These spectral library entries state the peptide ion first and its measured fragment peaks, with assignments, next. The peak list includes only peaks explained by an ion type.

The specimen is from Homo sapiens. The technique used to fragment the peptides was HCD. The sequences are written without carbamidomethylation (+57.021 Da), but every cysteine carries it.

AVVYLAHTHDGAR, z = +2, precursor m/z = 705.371
110.072 / 79 (imm(H))
136.076 / 79 (imm(Y))
143.118 / 270 (a2)
158.093 / 46 (y1-NH3)
171.114 / 454 (b2)
171.150 / 247 (internal VV-CO)
175.120 / 291 (y1)
199.145 / 137 (internal VV)
235.146 / 77 (internal VY-CO)
263.140 / 98 (internal VY)
270.182 / 445 (b3)
303.179 / 999 (y3)
376.227 / 72 (internal VYL)
388.182 / 95 (y7-H2O++)
418.206 / 127 (y4)
433.248 / 79 (b4)
447.265 / 61 (internal VYLA)
555.267 / 283 (y5)
570.784 / 79 (y10++)
656.316 / 307 (y6)
793.372 / 651 (y7)
864.414 / 549 (y8)
977.493 / 338 (y9)
1140.561 / 248 (y10)
Chance of being right: 99%